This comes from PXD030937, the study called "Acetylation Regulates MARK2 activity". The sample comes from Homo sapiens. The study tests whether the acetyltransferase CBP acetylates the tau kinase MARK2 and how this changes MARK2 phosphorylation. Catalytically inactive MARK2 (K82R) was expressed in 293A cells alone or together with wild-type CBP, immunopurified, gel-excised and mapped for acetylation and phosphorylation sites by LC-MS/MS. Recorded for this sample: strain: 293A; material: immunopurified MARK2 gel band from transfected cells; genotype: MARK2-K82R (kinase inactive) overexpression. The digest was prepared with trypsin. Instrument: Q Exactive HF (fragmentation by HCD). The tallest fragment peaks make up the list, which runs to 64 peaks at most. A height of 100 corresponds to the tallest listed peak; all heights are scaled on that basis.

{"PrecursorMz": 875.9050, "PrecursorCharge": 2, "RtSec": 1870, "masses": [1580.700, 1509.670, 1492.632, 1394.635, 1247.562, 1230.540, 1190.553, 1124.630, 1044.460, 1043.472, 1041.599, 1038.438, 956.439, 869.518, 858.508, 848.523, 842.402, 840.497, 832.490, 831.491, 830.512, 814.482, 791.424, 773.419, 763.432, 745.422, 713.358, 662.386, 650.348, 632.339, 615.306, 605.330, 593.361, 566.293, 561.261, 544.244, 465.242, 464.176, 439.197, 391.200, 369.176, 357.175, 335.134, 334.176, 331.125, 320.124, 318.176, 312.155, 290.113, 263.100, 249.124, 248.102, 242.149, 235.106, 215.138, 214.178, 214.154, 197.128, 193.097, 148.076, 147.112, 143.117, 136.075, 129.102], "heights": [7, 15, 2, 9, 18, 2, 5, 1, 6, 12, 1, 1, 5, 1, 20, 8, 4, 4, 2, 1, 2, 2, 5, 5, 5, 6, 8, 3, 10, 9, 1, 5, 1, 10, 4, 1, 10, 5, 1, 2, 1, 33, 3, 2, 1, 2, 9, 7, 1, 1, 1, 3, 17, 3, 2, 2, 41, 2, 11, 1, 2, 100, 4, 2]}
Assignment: [Carbamidomethyl]-IADFGFSNEFTFGNK
Estimated probability: 0.75
Competing matches: anything else 0.25
What each peak is:
147.11,y1
318.18,y3
465.24,y4
566.29,y5
713.36,y6
842.40,y7
956.44,y8
1043.47,y9
1190.55,y10
1247.56,y11
1394.64,y12
1509.67,y13
1580.70,y14
242.15,b2
357.18,b3
561.26,b5
1038.44,b9
129.10,y1-H2O
1230.54,y11-NH3
1492.63,y13-NH3
143.12,a1
214.15,a2
235.11,int FS
249.12,int FT
263.10,int DF
320.12,int DFG
331.13,int SNE
439.20,int FGFS